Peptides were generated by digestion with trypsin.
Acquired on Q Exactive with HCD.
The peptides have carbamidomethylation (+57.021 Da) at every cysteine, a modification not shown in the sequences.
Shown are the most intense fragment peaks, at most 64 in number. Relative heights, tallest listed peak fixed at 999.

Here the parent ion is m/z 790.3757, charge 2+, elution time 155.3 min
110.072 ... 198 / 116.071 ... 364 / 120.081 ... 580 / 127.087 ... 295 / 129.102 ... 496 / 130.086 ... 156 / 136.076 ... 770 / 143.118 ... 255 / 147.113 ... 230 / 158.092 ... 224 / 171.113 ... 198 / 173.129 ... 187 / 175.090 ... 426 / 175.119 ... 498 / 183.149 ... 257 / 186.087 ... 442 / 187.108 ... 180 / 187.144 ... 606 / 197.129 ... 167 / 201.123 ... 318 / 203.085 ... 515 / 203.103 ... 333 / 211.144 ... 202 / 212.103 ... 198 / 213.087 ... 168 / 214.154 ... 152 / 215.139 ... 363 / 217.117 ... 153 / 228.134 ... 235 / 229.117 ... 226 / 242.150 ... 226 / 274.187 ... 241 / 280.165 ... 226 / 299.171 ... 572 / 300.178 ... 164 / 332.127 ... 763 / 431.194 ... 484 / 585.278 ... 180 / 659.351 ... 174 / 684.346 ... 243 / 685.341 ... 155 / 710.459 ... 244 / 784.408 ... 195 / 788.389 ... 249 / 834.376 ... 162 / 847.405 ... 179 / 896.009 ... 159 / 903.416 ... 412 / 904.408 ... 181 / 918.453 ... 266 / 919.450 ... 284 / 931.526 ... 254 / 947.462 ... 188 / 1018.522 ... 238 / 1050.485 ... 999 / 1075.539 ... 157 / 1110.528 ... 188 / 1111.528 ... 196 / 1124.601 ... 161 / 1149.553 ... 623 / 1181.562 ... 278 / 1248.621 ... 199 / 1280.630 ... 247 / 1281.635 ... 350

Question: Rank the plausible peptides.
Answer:
1) AMEVVFDEQELNR | 99%

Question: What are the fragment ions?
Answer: y8 1050.485, b3 332.127, y9 1149.553, Imm-F 120.081, b2 203.085, y1 175.119, b4 431.194, a2 175.090, y7 903.416, y6 788.389, y1-NH3 158.092, y10 1248.621, y5 659.351